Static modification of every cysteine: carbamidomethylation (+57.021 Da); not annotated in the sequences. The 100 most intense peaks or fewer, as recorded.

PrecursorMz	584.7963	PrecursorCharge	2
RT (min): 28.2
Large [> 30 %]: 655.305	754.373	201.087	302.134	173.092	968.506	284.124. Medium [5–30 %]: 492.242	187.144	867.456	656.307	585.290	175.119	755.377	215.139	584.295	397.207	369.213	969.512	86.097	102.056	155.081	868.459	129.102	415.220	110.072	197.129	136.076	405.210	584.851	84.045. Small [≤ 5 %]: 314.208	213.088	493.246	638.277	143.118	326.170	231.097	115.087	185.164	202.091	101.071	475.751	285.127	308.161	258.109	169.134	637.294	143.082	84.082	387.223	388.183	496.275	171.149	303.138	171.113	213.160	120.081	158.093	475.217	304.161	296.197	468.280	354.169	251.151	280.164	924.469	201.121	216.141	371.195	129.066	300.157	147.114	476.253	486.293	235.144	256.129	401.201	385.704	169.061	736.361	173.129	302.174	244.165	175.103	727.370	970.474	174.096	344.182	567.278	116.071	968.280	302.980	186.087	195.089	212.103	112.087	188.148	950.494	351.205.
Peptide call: AETLVYSTER
Estimated confidence: 99%
Other possibilities: nothing close
Precursor error: +0.8 ppm | Bonds covered: 8 of 9 | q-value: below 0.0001 | Protein: Chaperone protein DnaK (dnaK, Q0RBC4) | Position in protein: 512-521 | Organism: Frankia alni | Precursor neutral mass: 1167.578 Da | Order taken from the database: A1-E2
Peak identities:
ion	m/z
immonium E-H2O	84.045
immonium L/I	86.097
immonium E	102.056
immonium R-NH3	112.087
immonium Y	136.076
y1-NH3+	158.093
a2+	173.092
a2+ iso1	174.096
y1+	175.119
int(LV-CO)	185.164
int(TL-CO)	187.144
int(TL-CO) iso1	188.148
int(TL-H2O)	197.129
b2+	201.087
b2+ iso1	202.091
int(ET-H2O)	213.088
int(LV)	213.160
int(TL)	215.139
int(TL) iso1	216.141
int(ET)	231.097
b3-H2O+	284.124
b3-H2O+ iso1	285.127
int(TLV-H2O)	296.197
b3+	302.134
b3+ iso1	303.138
y2+	304.161
int(TLV)	314.208
int(ETL-H2O)	326.170
int(ETL)	344.182
a4+	387.223
y3-NH3+	388.183
b4-H2O+	397.207
y3+	405.210
b4+	415.220
y4-NH3+	475.217
y8-H2O++	475.751
y8-H2O++ iso1	476.253
y4+	492.242
y4+ iso1	493.246
b5-H2O+	496.275
y5-H2O+	637.294
y5-NH3+	638.277
y5+	655.305
y5+ iso1	656.307
y6-H2O+	736.361
y6+	754.373
y6+ iso1	755.377
y7+	867.456
y7+ iso1	868.459
y8-H2O+	950.494
y8+	968.506
y8+ iso1	969.512

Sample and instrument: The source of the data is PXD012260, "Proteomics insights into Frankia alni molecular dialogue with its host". The biological material was derived from Frankia alni ACN14a. Sample details: strain: ACN14a. Cleaved with trypsin. Instrument: Q Exactive.